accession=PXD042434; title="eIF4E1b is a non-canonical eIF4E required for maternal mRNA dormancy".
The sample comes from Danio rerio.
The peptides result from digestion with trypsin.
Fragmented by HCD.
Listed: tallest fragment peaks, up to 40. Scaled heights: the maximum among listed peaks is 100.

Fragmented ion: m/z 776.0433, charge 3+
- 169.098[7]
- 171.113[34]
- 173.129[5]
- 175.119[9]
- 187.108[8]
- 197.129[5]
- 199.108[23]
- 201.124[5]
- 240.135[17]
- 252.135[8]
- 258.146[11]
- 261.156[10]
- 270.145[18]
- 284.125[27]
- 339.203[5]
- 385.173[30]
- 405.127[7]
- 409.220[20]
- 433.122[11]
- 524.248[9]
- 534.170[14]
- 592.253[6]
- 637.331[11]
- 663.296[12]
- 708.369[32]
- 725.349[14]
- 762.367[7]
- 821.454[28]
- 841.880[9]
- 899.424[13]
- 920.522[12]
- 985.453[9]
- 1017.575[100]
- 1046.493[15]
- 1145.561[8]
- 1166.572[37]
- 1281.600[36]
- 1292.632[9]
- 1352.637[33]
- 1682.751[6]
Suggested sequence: GISVSSLSDGMFVFHVASEDNK
Confidence: very strong
Modifications: none
Monoisotopic mass: 2325.0947 Da
Precursor mass error: +5.7 ppm
Matched intensity: 25%
From protein: Unconventional myosin-Ic (myo1cb, A0A286Y9H2)
Neutral mass: 2325.108 Da
Order taken from the database: G1-I2, S5-L7, S8-M11, S18-D20, N21-K22
Assigned peaks: {"b2": 171.113, "b3-H2O": 240.135, "b3": 258.146, "y2": 261.156, "b4-H2O": 339.203, "y5": 592.253, "y6": 663.296, "y7": 762.367, "y15 2+": 841.880, "y8": 899.424, "y18 2+": 985.453, "y9": 1046.493, "y10": 1145.561, "y11": 1292.632, "y15": 1682.751}